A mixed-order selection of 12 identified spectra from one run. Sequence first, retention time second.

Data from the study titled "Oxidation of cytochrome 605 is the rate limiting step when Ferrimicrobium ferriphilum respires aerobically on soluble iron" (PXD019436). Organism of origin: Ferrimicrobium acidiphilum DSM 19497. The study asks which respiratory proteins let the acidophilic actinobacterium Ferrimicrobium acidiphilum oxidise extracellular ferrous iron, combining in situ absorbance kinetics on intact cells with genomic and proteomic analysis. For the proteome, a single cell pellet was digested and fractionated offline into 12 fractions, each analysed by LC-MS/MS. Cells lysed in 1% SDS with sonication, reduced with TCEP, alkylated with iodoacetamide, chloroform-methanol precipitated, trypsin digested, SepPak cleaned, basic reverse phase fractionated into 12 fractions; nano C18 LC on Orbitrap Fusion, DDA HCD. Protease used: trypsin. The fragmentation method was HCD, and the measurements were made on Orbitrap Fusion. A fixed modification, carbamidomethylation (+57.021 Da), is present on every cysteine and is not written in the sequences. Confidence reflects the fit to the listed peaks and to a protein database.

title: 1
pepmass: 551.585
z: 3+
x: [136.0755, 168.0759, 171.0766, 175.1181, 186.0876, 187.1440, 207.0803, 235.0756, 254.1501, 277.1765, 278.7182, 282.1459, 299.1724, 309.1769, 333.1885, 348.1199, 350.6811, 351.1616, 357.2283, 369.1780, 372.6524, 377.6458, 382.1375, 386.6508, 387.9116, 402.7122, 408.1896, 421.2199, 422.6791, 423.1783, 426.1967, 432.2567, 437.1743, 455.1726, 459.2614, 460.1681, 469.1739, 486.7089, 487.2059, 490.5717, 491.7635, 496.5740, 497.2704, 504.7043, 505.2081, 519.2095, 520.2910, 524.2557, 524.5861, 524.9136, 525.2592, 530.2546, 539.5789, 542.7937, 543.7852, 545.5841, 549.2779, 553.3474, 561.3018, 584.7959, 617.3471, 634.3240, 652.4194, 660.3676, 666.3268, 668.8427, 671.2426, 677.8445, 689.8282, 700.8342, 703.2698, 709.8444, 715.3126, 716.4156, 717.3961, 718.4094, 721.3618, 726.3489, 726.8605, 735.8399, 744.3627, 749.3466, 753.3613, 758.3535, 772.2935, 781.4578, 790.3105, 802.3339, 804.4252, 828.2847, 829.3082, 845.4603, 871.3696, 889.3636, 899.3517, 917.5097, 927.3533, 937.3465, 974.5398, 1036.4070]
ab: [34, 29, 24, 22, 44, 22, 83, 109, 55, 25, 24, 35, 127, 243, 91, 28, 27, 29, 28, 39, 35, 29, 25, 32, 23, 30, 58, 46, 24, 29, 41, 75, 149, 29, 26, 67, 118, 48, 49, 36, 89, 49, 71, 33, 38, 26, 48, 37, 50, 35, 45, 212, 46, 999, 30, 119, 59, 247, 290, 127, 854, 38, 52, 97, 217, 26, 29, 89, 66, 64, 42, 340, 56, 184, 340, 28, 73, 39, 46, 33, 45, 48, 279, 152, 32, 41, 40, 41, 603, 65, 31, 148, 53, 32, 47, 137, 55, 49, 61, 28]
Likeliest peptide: M[Oxidation]SSYADHEVPVM[Oxidation]VR (0.99)
Matched peaks:
617.35 y5
709.84 y12 2+
753.36 y13 2+
553.35 y5-CH4SO
309.18 y5 2+
666.33 y11 2+
530.25 precursor-CH4SO 3+
716.42 y6
845.46 y7
584.80 y10 2+
545.58 precursor-H2O 3+
469.17 b8 2+
235.08 b2
491.76 y8 2+
677.84 y12-CH4SO 2+
207.08 a2
721.36 y13-CH4SO 2+
460.17 b8-H2O 2+
700.83 y12-H2O 2+
549.28 y9 2+
652.42 y6-CH4SO
937.35 b8
520.29 y4
781.46 y7-CH4SO
634.32 y11-CH4SO 2+
136.08 imm Y
671.24 b6
1036.41 b9
357.23 y3-CH4SO
382.14 int(DHE)
277.18 y5-CH4SO 2+
171.08 b2-CH4SO
175.12 y1
Probably co-isolated: QGISGVEVSAR/2 at m/z 551.80, with b2 186.09, b3 299.17, y3 333.19, y4 432.26, y5 561.30, y6 660.37, y7 717.40, y8 804.43, y9 917.51
Retention time: 23.8 min

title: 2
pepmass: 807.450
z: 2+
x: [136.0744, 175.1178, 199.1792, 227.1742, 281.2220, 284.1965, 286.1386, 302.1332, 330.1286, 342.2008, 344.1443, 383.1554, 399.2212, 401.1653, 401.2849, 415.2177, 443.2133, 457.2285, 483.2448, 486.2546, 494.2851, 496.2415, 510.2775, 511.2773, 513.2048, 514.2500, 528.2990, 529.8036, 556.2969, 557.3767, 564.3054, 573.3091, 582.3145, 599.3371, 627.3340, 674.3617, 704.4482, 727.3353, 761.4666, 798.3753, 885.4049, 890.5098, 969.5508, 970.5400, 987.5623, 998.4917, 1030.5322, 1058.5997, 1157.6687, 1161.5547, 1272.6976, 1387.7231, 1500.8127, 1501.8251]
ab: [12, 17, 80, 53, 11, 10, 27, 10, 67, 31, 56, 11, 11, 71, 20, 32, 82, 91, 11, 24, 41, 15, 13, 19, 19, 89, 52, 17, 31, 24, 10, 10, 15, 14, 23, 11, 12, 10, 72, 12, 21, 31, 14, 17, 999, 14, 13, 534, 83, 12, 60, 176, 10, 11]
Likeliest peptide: ILDDVAPEGFGVILR (0.99)
Matched peaks:
987.56 y9
1058.60 y10
1387.72 y13
457.23 b4
1157.67 y11
443.21 int(LDDV)
199.18 a2
761.47 y7
401.17 int(DDVA)
330.13 int(DDV)
1272.70 y12
344.14 int(LDD)
227.17 b2
528.30 a5
494.29 y9 2+
890.51 y8
342.20 b3
556.30 b5
286.14 int(DVA)
557.38 y5
627.33 b6
401.28 y3
529.80 y10 2+
970.54 y9-NH3
175.12 y1
599.34 a6
969.55 y9-H2O
704.45 y6
1501.83 y14 13C
1500.81 y14
Retention time: 64.7 min

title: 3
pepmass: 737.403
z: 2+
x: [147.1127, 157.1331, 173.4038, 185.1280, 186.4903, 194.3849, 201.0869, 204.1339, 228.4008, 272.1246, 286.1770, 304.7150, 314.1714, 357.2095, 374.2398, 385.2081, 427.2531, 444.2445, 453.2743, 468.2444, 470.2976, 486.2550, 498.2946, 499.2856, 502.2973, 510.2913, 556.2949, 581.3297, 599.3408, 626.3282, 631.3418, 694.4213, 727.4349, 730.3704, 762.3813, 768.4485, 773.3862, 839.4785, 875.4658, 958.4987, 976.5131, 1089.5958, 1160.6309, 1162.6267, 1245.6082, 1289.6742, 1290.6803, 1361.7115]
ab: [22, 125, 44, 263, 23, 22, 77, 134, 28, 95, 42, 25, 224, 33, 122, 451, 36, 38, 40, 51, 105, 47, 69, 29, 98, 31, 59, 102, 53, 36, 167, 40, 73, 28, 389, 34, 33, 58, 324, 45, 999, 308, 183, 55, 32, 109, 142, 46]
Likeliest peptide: LAEAITLMEQGLGK (0.99)
Matched peaks:
976.51 y9
385.21 b4
762.38 y7
875.47 y8
1089.60 y10
185.13 b2
314.17 b3
1160.63 y11
631.34 y6
1290.68 y12 13C
204.13 y2
157.13 a2
374.24 y4
1289.67 y12
470.30 a5
581.33 b6-H2O
502.30 y5
272.12 int(AEA)
201.09 int(AE)
498.29 b5
599.34 b6
958.50 y9-H2O
286.18 a3
357.21 y4-NH3
147.11 y1
Retention time: 62.3 min

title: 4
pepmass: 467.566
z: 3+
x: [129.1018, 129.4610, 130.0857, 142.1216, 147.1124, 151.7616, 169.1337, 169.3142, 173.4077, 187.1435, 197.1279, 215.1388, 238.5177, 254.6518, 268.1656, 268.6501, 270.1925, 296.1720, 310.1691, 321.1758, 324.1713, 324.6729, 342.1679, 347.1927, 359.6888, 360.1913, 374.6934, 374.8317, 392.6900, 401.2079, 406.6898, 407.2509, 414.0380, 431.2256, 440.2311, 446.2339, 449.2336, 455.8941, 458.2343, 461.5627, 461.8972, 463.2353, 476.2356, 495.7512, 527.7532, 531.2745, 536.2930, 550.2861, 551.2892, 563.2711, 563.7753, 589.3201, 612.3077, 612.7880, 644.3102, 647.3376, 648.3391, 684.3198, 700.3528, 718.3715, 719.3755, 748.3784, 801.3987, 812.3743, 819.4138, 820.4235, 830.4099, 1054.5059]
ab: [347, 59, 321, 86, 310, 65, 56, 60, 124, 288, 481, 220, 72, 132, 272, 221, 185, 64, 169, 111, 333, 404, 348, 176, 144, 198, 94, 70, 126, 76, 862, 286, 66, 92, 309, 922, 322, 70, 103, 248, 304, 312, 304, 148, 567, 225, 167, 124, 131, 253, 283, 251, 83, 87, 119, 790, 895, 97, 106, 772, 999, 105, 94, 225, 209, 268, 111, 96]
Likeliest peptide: IRHEM[Oxidation]ELEAEK (0.99)
Matched peaks:
446.23 precursor-CH4SO 3+
406.69 b6 2+
718.37 y6
527.75 b8 2+
342.17 b5 2+
129.10 y1-H2O
130.09 y1-NH3
463.24 b7 2+
147.11 y1
476.24 y4
461.90 precursor-NH3 3+
407.25 b3
563.78 b9 2+ 13C
563.27 b9 2+
589.32 y5
461.56 precursor-H2O 3+
812.37 b6
268.65 b4 2+
270.19 b2
347.19 y3
536.29 b4
359.69 y6 2+
644.31 y10 2+
700.35 y6-H2O
748.38 b6-CH4SO
1054.51 b8
801.40 y7-CH4SO
612.31 y10-CH4SO 2+
Retention time: 19.3 min

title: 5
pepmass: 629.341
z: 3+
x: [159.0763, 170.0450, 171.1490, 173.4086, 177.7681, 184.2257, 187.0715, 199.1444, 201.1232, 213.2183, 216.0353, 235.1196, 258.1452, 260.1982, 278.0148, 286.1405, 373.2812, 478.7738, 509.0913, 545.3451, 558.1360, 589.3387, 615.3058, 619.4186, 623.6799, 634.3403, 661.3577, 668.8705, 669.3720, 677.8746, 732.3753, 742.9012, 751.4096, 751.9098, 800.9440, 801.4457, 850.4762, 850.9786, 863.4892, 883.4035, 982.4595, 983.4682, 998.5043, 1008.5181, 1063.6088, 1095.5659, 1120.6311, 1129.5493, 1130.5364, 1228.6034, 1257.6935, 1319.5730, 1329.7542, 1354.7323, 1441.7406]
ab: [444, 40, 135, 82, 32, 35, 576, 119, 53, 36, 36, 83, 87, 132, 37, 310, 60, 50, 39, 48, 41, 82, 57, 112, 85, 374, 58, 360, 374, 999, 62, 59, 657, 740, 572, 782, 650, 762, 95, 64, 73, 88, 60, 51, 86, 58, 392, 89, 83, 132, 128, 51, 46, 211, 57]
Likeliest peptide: GEVVFPHGSIEDFVILK (0.99)
Matched peaks:
677.87 y12 2+
801.45 y14 2+ 13C
850.98 y15 2+ 13C
751.91 y13 2+ 13C
751.41 y13 2+
850.48 y15 2+
187.07 b2
800.94 y14 2+
159.08 a2
1120.63 y10
669.37 y12-H2O 2+ 13C
668.87 y12-H2O 2+
286.14 b3
1354.73 y12
171.15 int(VV-CO)
260.20 y2
1257.69 y11
199.14 int(VV)
619.42 y5
863.49 y7
258.15 a3
1063.61 y9
235.12 int(PH)
373.28 y3
742.90 y13-NH3 2+
201.12 int(SI)
Retention time: 66.5 min

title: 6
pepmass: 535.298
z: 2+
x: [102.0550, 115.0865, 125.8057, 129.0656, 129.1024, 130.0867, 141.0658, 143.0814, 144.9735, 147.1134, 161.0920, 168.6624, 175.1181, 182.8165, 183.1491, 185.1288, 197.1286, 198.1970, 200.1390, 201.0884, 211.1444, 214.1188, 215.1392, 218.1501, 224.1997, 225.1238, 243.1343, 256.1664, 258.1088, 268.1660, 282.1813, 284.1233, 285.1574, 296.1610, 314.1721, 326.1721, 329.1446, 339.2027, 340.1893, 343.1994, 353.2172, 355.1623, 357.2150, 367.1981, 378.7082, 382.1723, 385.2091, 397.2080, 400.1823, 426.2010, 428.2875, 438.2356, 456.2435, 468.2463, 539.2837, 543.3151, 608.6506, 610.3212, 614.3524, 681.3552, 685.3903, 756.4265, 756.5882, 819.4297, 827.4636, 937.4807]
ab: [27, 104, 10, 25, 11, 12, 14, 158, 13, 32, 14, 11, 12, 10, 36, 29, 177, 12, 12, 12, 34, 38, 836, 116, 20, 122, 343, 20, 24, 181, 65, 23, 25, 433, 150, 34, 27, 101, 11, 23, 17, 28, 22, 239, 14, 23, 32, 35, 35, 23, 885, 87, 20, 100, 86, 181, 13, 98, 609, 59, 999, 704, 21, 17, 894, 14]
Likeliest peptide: ELAAAADPIAK (0.99)
Matched peaks:
685.39 y7
827.46 y9
428.29 y4
215.14 a2
756.43 y8
614.35 y6
296.16 b3-H2O
243.13 b2
367.20 b4-H2O
543.32 y5
143.08 int(AA)
314.17 b3
225.12 b2-H2O
218.15 y2
115.09 int(AA-CO)
438.24 b5-H2O
282.18 int(PIA)
214.12 int(AAA)
183.15 int(PI-CO)
397.21 int(ADPI)
326.17 int(DPI)
211.14 int(PI)
147.11 y1
385.21 b4
185.13 int(LA)
355.16 int(AADP)
329.14 int(AAAD)
102.06 a1
285.16 int(AAAA)
258.11 int(AAD)
284.12 int(ADP)
343.20 y7 2+
357.22 a4
456.24 b5
256.17 int(LAA)
200.14 y2-H2O
130.09 y1-NH3
129.10 y1-H2O
Retention time: 25.2 min

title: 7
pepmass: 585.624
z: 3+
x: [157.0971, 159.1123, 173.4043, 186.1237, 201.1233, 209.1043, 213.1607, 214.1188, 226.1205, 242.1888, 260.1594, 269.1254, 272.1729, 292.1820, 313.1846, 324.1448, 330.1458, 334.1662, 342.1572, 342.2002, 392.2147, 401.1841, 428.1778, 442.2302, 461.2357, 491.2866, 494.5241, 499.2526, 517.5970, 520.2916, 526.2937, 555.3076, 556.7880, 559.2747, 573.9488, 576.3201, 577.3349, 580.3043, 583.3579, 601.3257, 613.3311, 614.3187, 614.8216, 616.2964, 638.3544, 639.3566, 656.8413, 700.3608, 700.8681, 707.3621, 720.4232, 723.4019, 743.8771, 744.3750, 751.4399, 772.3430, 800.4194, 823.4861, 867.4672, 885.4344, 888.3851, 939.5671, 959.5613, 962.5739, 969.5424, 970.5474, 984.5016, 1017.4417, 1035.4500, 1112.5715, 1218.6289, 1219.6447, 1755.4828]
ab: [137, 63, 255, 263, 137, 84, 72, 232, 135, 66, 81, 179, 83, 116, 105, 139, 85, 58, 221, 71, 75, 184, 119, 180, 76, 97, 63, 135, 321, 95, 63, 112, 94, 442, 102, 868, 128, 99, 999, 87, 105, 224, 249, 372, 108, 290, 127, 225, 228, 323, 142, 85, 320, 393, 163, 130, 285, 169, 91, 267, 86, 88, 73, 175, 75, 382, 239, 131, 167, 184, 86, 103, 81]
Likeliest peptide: GFHWGMATFHPTLPR (0.99)
Matched peaks:
583.36 y5
707.36 y12 2+
517.60 y13 3+
614.82 y11 2+ 13C
614.32 y11 2+
342.16 b3
1035.45 b9
720.42 y6
324.14 b3-H2O
1017.44 b9-H2O
292.18 y5 2+
520.29 y9 2+
888.39 b8
272.17 y2
Retention time: 34.3 min

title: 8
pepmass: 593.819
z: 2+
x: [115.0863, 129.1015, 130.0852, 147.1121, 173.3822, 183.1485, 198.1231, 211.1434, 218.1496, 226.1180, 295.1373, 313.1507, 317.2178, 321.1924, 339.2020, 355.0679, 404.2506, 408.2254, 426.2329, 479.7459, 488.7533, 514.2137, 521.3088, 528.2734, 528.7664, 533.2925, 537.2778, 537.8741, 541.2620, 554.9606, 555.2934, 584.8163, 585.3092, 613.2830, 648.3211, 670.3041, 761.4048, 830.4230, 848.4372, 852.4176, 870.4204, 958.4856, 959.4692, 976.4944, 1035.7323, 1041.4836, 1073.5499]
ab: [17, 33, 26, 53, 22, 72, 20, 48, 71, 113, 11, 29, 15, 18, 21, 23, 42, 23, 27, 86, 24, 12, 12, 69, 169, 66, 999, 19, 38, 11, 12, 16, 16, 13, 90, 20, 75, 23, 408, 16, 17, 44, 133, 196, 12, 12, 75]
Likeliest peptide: LPQSLDESVAK (0.99)
Matched peaks:
537.28 y10 2+
848.44 y8
976.49 y9
528.77 y10-NH3 2+
959.47 y9-NH3
226.12 int(PQ)
648.32 y6
479.75 y9-H2O 2+
761.40 y7
1073.55 y10
183.15 a2
218.15 y2
528.27 y10-H2O 2+
533.29 y5
147.11 y1
211.14 b2
958.49 y9-H2O
404.25 y4
541.26 int(PQSLD)
129.10 y1-H2O
313.15 int(PQS)
426.23 b4
130.09 y1-NH3
488.75 y9 2+
408.23 b4-H2O
830.42 y8-H2O
339.20 b3
198.12 int(PQ-CO)
670.30 int(PQSLDE)
321.19 b3-H2O
870.42 b8
852.42 b8-H2O
585.31 precursor-NH3 2+
584.82 precursor-H2O 2+
317.22 y3
521.31 b5-H2O
Retention time: 25.4 min

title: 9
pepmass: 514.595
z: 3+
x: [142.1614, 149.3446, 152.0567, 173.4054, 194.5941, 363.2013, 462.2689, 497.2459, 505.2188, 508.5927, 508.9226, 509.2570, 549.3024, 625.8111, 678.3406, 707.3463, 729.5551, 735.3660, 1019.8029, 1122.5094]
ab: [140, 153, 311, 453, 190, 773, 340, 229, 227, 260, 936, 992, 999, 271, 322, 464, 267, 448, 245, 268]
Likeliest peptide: KYKWSNGESVTSR (0.99)
Matched peaks:
549.30 y5
509.26 precursor-NH3 3+ 13C
508.92 precursor-NH3 3+
363.20 y3
707.35 y12 2+
735.37 y7
462.27 y4
678.34 y6
625.81 y11 2+
1122.51 y10
508.59 precursor-H2O 3+
497.25 b8 2+
Retention time: 19.1 min

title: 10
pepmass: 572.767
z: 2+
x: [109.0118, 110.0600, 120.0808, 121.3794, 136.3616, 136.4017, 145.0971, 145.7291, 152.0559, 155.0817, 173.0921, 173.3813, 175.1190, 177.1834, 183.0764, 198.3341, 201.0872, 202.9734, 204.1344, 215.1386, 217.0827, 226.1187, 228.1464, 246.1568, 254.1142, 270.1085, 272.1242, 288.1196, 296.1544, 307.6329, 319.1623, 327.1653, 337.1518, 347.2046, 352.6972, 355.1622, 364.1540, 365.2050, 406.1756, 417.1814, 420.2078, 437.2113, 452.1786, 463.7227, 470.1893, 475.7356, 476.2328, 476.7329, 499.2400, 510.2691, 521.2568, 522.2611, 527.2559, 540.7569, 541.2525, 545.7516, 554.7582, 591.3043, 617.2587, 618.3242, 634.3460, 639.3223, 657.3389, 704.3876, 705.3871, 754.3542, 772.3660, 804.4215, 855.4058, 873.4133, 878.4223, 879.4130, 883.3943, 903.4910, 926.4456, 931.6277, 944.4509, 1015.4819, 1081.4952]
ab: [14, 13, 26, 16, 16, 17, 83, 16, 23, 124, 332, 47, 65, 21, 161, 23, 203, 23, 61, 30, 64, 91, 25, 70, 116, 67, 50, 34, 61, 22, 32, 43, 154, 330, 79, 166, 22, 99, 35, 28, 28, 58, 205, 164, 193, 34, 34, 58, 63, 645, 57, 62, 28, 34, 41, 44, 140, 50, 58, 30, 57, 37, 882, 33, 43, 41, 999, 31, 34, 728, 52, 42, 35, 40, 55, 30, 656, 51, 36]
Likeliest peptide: EAATDFYTAR (0.99)
Matched peaks:
772.37 y6
657.34 y5
873.41 y7
944.45 y8
510.27 y4
173.09 a2
347.20 y3
201.09 b2
470.19 b5-H2O
355.16 b4-H2O
463.72 y8-H2O 2+
183.08 b2-H2O
254.11 b3-H2O
246.16 y2
270.11 int(ATD-H2O)
175.12 y1
217.08 int(TD)
499.24 y9-H2O 2+
617.26 b6-H2O
437.21 y7 2+
926.45 y8-H2O
1015.48 y9
272.12 b3
754.35 y6-H2O
639.32 y5-H2O
855.41 y7-H2O
288.12 int(ATD)
120.08 imm F
228.15 y2-H2O
364.15 int(TDF)
Retention time: 26.1 min

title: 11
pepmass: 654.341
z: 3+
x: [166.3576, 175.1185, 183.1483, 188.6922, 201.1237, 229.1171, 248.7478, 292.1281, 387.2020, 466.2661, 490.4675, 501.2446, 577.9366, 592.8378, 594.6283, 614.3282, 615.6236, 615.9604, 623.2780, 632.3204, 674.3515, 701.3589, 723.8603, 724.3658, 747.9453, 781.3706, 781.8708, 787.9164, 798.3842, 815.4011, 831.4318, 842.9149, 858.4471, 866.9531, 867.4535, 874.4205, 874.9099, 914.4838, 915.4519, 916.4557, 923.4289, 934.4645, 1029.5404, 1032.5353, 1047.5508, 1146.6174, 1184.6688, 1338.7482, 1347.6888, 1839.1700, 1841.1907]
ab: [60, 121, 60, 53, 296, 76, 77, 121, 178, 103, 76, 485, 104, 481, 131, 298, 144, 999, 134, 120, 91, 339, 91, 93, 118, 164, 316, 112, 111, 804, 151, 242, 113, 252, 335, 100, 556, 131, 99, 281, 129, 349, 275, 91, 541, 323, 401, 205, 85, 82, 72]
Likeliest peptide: DLADAHPLTIVNSINPDR (0.99)
Matched peaks:
815.40 y7
1047.55 b10
501.24 y4
934.46 b9
701.36 y6
867.45 y16 2+ 13C
1146.62 b11
614.33 y5
201.12 a2
916.46 b9-H2O
1029.54 b10-H2O
866.95 y16 2+
1338.75 y12
387.20 y3
831.43 y15 2+
623.28 b6
914.48 y8
175.12 y1
858.45 y16-NH3 2+
787.92 b15 2+
798.38 y7-NH3
674.35 b13 2+
1347.69 b13
229.12 b2
Retention time: 57.0 min

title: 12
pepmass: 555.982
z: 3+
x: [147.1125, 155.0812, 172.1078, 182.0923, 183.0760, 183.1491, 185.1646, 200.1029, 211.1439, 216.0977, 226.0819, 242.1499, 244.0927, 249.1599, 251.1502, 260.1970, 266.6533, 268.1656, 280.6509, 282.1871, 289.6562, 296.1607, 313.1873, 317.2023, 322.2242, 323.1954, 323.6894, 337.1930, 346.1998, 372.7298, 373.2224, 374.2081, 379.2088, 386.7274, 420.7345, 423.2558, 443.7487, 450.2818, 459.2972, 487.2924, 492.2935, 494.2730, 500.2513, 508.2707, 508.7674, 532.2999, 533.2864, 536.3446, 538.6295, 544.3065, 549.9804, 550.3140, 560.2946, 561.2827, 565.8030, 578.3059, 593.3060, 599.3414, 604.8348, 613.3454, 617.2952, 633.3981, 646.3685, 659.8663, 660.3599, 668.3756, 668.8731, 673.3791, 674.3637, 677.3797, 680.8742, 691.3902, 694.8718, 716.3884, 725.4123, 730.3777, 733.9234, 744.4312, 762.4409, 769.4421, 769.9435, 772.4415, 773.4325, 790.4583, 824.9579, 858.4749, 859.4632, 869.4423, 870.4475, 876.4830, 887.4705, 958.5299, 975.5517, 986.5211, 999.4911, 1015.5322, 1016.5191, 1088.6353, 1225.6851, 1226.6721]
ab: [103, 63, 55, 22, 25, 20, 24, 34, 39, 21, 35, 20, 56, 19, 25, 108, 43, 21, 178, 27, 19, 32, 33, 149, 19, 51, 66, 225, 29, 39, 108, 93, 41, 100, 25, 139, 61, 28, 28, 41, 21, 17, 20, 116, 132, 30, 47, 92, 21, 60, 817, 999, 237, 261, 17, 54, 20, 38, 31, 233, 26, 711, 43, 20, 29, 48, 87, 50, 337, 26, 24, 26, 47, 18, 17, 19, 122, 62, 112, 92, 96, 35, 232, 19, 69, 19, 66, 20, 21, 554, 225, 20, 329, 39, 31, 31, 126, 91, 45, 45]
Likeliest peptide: QALQHLVNEPLYLK (0.99)
Matched peaks:
550.31 a5
549.98 precursor-H2O 3+
633.40 y5
876.48 y7
674.36 b6-NH3
975.55 y8
561.28 b5-NH3
560.29 b5-H2O
613.35 y10 2+
773.43 b7-NH3
887.47 b8-NH3
337.19 b6-H2O 2+
280.65 b5-H2O 2+
317.20 y5 2+
423.26 y3
508.77 b9-NH3 2+
1016.52 b9-NH3
733.92 y12 2+
508.27 b9-H2O 2+
762.44 y6
260.20 y2
147.11 y1
386.73 b7-H2O 2+
769.94 y13 2+ 13C
374.21 int(PLY)
536.34 y4
769.44 y13 2+
1088.64 y9
668.87 y11-NH3 2+
859.46 y7-NH3
744.43 y6-H2O
443.75 b8-H2O 2+
244.09 int(NE)
172.11 a2
578.31 b5
673.38 b6-H2O
668.38 y11-H2O 2+
694.87 b12-H2O 2+
1225.69 y10
379.21 int(LQH)
487.29 int(PLYL)
211.14 int(PL)
226.08 int(NE-H2O)
772.44 b7-H2O
200.10 b2
313.19 b3
296.16 b3-NH3
1015.53 b9-H2O
604.83 y10-NH3 2+
346.20 b6 2+
677.38 y11 2+
691.39 b6
251.15 int(HL)
183.08 b2-NH3
182.09 b2-H2O
216.10 int(NE-CO)
492.29 int(LQHL)
958.53 y8-NH3
183.15 int(PL-CO)
242.15 int(LQ)
790.46 b7
858.47 y7-H2O
289.66 b5 2+
725.41 y12-NH3 2+
565.80 b10 2+
Retention time: 30.3 min